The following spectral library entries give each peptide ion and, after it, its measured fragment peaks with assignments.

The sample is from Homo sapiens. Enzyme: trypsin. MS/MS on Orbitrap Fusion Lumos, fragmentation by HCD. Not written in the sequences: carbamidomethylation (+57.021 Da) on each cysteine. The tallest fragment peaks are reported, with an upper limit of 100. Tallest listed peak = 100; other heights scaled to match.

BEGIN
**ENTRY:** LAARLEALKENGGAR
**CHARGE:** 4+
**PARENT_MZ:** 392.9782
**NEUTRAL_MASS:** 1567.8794
# m/z	Rel. Int.	ion
136.075	4
138.870	3
138.876	3
147.112	5
148.285	3
149.023	8
150.026	9
154.855	4
157.133	23	a2
165.229	3
175.119	14	y1
178.430	26
183.014	5
184.199	3
185.128	8	b2
195.113	6
210.025	9
211.119	4
231.960	3
238.052	4
242.186	7	LK internal
246.155	4	y2
249.010	7
250.017	19
286.055	7
303.177	6	y3
315.310	3
329.193	19
345.221	5
345.722	9
358.187	4
360.199	32	y4
366.193	18	y7^2+
386.892	24
408.266	4
419.553	4
447.264	5
456.270	4
456.585	9
457.215	5	y5-NH3
458.254	6	y9^2+
462.260	51	y13^3+
470.271	6	ARLE internal
474.242	52	y5
479.937	4
480.265	12
480.599	17
482.783	9
485.940	97	y14^3+
486.274	100	y14^3+ isotope
491.788	13
513.311	5
523.275	5
524.297	11
541.309	36
573.289	4
583.073	4
585.276	8	y6-H2O
586.259	5	y6-NH3
602.844	4
603.285	72	y6
612.347	41
626.399	9	a6
642.381	4
654.394	16	b6
671.421	5
697.437	18	a7
714.357	7	y7-NH3
725.431	52	b7
731.380	24	y7
742.455	7
782.484	5
805.469	5
853.525	9
1424.031	5
END
Confidence: 0.99

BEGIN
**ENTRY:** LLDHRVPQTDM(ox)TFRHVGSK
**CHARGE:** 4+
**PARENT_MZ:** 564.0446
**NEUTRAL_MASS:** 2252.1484
# m/z	Rel. Int.	ion
178.430	48
199.180	43	a2
210.025	41
212.021	8
227.176	12	b2
240.134	14	b4^2+
270.009	4
285.040	6
321.192	5
339.203	9
342.203	4	b3
347.258	4
351.166	4
416.734	6
456.412	5
468.246	11
478.998	4
480.275	4	b8^2+
491.502	4
493.258	4
493.596	4
506.763	4
507.257	4	y13^3+
507.504	16	y17^4+
507.754	15	y17^4+ isotope
520.023	5
535.773	20	y18^4+
536.025	24	y18^4+ isotope
536.275	21	y18^4+ 2nd isotope
539.778	5	y9^2+
542.279	8
543.248	6
544.046	5
548.046	46	p-CH4SO^4+
548.296	48	p-CH4SO^4+ isotope
550.833	6
550.933	4
551.925	7
555.289	7
555.537	5
557.598	8
557.971	4
558.302	7
559.543	16	p-H2O^4+
559.791	25	p-NH3^4+
560.040	23	p-NH3^4+ isotope
574.817	6
575.324	12
588.314	9	b10^2+
592.307	7	y15^3+
597.971	5
611.334	6
611.833	49
615.827	4
616.660	11
626.977	4
627.645	5
630.343	10
630.842	12
632.983	4
637.993	33	y16^3+
638.328	44	y16^3+ isotope
638.852	11
639.353	28
647.817	5	y11^2+
648.997	5
655.003	12	b16^3+
655.338	21	b16^3+ isotope
670.333	13
674.353	6
675.862	6
676.003	13
676.338	100	y17^3+
676.857	17
677.060	5
692.695	6
693.352	5
703.018	6	b18^3+
708.897	4
709.027	7
709.352	6
709.696	5
714.026	35	y18^3+
717.681	7
718.008	11
725.395	5
725.888	28
731.390	6
731.880	11
734.432	5	b6
734.906	4
739.891	17
740.392	49
760.373	4	y13^2+
761.373	6
809.900	4	y14^2+
832.463	14
863.935	4	b14^2+
933.478	5
1484.122	4
END
Confidence: 0.99

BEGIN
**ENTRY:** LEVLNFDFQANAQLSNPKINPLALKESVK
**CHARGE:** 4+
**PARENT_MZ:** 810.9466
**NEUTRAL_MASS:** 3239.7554
# m/z	Rel. Int.	ion
178.432	22
215.139	21	a2
234.123	9
240.098	21
243.134	76	b2
254.150	9
258.109	18
262.118	13
318.178	12
342.203	49	b3
353.182	14
377.145	10	NFD internal
410.204	11
455.287	10	b4
552.279	33
569.330	12	b5
576.842	12
665.364	47
704.339	22
704.589	35
712.747	12
718.592	16
718.846	17
718.948	13	y13^2+
743.389	58
743.724	100
746.868	13
747.118	20
749.426	13
750.916	10
754.026	16
755.099	12	y21^3+
755.869	16
756.116	11
772.029	9
774.472	13	y7
776.399	14
787.884	30
788.134	20
793.422	53
804.123	17	y22^3+
806.695	13	p-NH3^4+
806.945	14	p-NH3^4+ isotope
808.004	11
808.203	16
808.407	13
808.609	11
815.899	12
819.485	30	y15^2+
839.724	11
842.466	14	y23^3+
842.800	30	y23^3+ isotope
848.168	9
848.408	10
868.414	11
872.780	10
873.411	41
876.024	20	y16^2+
882.442	13
886.148	11
891.488	26	y24^3+
906.504	11
907.098	11
924.164	12
929.501	31	y25^3+
933.782	10
938.782	34
939.117	72
940.057	21	y17^2+
957.789	80
961.853	9
967.531	27
967.772	16
968.115	40
969.143	14
971.732	9
971.981	15
975.576	24	y18^2+
976.076	32	y18^2+ isotope
984.614	10	y9
995.485	39
1000.204	11
1000.890	13
1007.152	16
1032.597	42	y19^2+
1034.576	14
1049.841	38
1068.115	54	y20^2+
1087.536	16
1106.548	9	b9
1114.582	11
1118.988	10
1130.550	22
1132.146	22	y21^2+
1149.590	11
1152.680	18
1205.675	11	y22^2+
1263.193	27	y23^2+
1263.694	48	y23^2+ isotope
1409.709	10
END
Confidence: 0.99

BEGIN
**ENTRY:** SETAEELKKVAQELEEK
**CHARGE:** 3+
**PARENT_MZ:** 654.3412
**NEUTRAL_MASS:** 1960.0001
# m/z	Rel. Int.	ion
155.837	3
171.076	25
178.053	4
178.423	52
178.433	59
189.086	25	a2
199.180	7
207.853	4
210.025	5
217.081	33	b2
222.085	4
227.175	8
256.165	20
276.155	10	y2
284.159	12
311.491	4
318.129	5	b3
356.071	7
383.156	6
395.228	11
507.243	5
518.278	5	y4
537.298	6	y9^2+
565.295	7
574.954	4
578.314	4
582.315	12	y15^3+
625.330	7	y16^3+
642.331	6
648.335	26	p-H2O^3+
657.878	5	y11^2+
678.380	5
707.348	5
722.402	11	y12^2+
735.403	6
775.377	5	y6
786.925	25	y13^2+
799.911	9
822.444	27	y14^2+
840.349	5
842.162	5
843.436	9	b15^2+
843.926	6
846.416	13	y7
872.880	6
872.967	100	y15^2+
911.393	17
937.988	5
942.435	5
945.478	6	y8
982.461	7
1024.473	13
1066.100	5
1081.522	6
1194.539	13
1325.183	5
1945.094	5
END
Confidence: 0.99